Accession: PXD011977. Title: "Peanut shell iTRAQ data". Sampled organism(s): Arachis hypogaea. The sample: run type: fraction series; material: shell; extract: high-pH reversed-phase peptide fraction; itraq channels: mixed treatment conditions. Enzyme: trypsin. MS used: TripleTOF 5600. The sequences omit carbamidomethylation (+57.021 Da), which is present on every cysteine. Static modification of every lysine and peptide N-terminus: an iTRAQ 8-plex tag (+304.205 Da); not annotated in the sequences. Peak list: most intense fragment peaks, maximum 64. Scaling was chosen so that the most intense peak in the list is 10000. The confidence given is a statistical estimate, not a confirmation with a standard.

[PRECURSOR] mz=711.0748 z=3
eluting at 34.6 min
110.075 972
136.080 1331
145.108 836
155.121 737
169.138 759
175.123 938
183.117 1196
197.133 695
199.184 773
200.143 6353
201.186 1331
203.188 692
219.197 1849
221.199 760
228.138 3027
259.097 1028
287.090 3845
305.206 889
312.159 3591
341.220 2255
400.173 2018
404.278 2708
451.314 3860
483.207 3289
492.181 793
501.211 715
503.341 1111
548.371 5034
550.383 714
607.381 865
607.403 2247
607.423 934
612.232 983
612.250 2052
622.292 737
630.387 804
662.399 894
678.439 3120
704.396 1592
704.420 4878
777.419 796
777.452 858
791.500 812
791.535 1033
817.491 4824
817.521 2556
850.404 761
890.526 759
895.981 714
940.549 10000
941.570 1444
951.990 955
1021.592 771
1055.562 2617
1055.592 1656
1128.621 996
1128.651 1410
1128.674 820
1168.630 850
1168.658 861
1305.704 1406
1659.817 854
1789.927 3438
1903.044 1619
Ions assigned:
404.278,b1
451.314,y1
503.341,b2
548.371,y2
704.420,b4
777.452,y4
817.521,b5
890.526,y5
1128.651,b8
ID: VVSNIPVDILDNPK
Estimated probability: 99%
Also possible: none close
Modified residues: only the fixed ones
Formula: C82[13C]14H163N23[15N]2O28
Mass error: -22.7 ppm
Bonds covered: 9 of 13
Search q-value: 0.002
Precursor neutral mass: 2130.203 Da
Residues the ladder does not order: S3-N4, P6-D8, D11-N12